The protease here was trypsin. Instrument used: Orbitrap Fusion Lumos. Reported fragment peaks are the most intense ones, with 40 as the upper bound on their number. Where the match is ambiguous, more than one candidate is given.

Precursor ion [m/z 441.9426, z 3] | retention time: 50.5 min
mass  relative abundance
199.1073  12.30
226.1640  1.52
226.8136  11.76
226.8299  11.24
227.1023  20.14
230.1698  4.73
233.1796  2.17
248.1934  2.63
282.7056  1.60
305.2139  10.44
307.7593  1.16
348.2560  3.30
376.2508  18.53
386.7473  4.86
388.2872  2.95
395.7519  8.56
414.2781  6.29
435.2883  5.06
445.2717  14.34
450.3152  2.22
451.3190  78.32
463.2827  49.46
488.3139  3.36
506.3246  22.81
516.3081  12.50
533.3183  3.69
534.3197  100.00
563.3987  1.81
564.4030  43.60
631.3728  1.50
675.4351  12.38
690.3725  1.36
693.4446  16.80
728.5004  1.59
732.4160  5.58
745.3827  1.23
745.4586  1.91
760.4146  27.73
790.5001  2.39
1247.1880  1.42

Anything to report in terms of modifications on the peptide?
Yes, specifically a TMTpro tag on the N-terminus and a TMTpro tag on K7.

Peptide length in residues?
Length: 7 residues.

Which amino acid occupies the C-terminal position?
K, that is, lysine.

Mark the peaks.
y1 = 451.3190, y1^2 = 226.1640, y2 = 564.4030, y2^2 = 282.7056, y3 = 693.4446, y4 = 790.5001, y4^2 = 395.7519, b1 = 376.2508, b2 = 463.2827, b3 = 534.3197, b4 = 631.3728, b5 = 760.4146, y3-18 = 675.4351, y4-18^2 = 386.7473, b2-18 = 445.2717, b3-18 = 516.3081, a1 = 348.2560, a2 = 435.2883, a3 = 506.3246, a5 = 732.4160, int(PE-28) = 199.1073, int(PE) = 227.1023, whole tag = 305.2139

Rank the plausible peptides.
(+304.21)-ASAPELK(+304.21)
Confidence in the match: 99%

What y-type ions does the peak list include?
y1, y2, y3 and y4.